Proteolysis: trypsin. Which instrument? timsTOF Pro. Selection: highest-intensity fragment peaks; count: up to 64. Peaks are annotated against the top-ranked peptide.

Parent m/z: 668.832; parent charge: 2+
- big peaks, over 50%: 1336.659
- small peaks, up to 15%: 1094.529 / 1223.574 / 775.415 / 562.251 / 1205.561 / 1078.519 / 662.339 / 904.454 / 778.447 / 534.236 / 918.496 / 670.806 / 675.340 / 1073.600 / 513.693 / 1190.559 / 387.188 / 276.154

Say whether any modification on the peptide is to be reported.
Reportable modification: yes; oxidation to kynurenine on W3.

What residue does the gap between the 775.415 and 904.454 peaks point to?
That is a gap of 129.039, so it matches glutamate (E) (residue mass 129.043).

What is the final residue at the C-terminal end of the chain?
K (lysine).

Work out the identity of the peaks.
276.154	y2 +EK
534.236	y4 +EE
662.339	y5 +K
775.415	y6 +L
904.454	y7 +E
1094.529	y8 +W[Trp->Kynurenin]
1223.574	y9 +E
562.251	b4
675.340	b5 +L
1190.559	b9
387.188	y3-H2O
1205.561	y9-H2O
1336.659	parent

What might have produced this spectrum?
LEW[Trp->Kynurenin]ELKEEEK
Reliability: strong, 90%
Next best: none in contention

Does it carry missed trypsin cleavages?
The missed-cleavage count is 1, with no cut after K6.

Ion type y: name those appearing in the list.
y2, y4, y5, y6, y7, y8 and y9.